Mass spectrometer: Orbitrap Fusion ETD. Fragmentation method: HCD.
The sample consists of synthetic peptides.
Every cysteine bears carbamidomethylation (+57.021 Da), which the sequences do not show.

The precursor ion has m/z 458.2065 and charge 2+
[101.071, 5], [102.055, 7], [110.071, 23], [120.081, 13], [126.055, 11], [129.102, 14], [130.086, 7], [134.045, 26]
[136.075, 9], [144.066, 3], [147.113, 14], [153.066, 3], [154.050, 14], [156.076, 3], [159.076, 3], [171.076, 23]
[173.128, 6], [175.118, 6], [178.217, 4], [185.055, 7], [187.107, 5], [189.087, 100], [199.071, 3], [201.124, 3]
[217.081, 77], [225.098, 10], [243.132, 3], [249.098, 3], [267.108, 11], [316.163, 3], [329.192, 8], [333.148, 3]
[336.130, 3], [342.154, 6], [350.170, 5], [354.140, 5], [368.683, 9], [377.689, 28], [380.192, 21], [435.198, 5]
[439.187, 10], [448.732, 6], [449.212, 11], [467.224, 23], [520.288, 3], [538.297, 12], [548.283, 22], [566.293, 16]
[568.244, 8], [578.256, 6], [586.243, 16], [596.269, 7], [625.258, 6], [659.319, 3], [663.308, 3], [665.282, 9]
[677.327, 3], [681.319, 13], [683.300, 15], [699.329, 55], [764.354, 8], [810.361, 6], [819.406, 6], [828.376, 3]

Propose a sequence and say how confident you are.
SELEHSVD
P(correct): 0.99

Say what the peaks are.
102.055: imm. E; 110.071: imm. H; 134.045: y1+; 187.107: int. SV; 189.087: a2+; 199.071: b2-H2O+; 217.081: b2+; 225.098: int. HS; 243.132: int. EL; 249.098: int. EH-H2O; 267.108: int. EH; 333.148: b6-H2O++; 336.130: int. EHS-H2O; 342.154: b6++; 350.170: y6++; 354.140: int. EHS; 380.192: int. LEH; 439.187: y4-H2O+; 467.224: int. LEHS; 568.244: y5-H2O+; 578.256: b5-H2O+; 586.243: y5+; 596.269: b5+; 665.282: b6-H2O+; 681.319: y6-H2O+; 683.300: b6+; 699.329: y6+; 764.354: b7-H2O+; 810.361: y7-H2O+; 828.376: y7+

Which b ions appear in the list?
b2, b5 and b6.

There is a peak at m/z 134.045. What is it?
The signal at m/z 134.045 is annotated y1+: the last residue (D), charge 1+.

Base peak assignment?
m/z 189.087: a2+, the first 2 residues (SE), charge 1+, minus CO.

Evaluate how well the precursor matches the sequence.
Since the calculated m/z is 458.2063, the error works out to +0.3 ppm.